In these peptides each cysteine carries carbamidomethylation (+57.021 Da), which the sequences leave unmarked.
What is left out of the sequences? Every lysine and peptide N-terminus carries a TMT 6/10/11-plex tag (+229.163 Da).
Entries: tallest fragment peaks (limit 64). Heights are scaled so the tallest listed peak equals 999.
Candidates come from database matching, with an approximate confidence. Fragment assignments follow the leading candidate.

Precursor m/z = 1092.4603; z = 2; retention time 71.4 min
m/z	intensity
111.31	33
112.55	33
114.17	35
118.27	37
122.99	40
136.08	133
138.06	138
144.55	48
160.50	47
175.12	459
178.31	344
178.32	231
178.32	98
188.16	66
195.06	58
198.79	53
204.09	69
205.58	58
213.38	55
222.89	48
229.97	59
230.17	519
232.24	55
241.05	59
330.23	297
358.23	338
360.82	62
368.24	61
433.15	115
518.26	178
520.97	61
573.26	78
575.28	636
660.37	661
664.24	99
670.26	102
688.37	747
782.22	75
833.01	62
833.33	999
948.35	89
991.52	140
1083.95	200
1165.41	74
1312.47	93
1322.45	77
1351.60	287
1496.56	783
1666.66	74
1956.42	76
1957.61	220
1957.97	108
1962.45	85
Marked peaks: 136.08 Y immonium | 175.12 y1 | 230.17 tag ion | 330.23 a1 | 358.23 b1 | 433.15 y3-17 | 518.26 b2 | 575.28 b3 | 660.37 a4 | 664.24 internal PSFCGD | 670.26 y5 | 688.37 b4 | 833.33 y6 | 948.35 y7 | 1083.95 parent-17^2+ | 1165.41 y9 | 1312.47 y10 | 1351.60 b10 | 1496.56 y12 | 1666.66 y14
Interpretation: QCGLPSFCGDYGYCDR (high, 99%)
Elemental formula: C89[13C]4H135N24[15N]O30S3
Calculated mass: 2182.9073 Da
Mass error: -0.6 ppm
Share of listed intensity explained: 71%
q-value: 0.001
Neutral mass: 2182.906 Da

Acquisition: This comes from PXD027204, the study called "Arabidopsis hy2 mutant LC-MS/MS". Sample organism: Arabidopsis thaliana. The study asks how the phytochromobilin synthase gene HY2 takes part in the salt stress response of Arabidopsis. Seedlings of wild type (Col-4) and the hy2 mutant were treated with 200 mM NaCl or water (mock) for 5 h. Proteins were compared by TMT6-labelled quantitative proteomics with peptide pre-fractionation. Sample conditions: strain: Col-4; material: seedlings; genotype: wild type; medium: half-strength Murashige and Skoog, 1% sucrose, agar; fraction: 5. Digest: trypsin. Tandem mass spectra were obtained on Orbitrap Fusion Lumos by means of HCD fragmentation.